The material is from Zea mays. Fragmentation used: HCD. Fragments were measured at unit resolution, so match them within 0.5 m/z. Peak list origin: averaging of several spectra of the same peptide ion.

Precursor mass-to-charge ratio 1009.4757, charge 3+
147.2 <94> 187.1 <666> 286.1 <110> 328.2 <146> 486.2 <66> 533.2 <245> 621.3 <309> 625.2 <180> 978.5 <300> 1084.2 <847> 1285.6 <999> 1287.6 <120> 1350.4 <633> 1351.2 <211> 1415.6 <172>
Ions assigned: y5 621.3 | y11 1285.6 | y19^2+ 1084.2 | y24^2+ 1350.4 | b3 +DVL 328.2 | y4-17 533.2 | a2 187.1
Suggested sequence: DVLPFSSNPENGNIQEPEDDAHAIYVR
Est. probability: 60%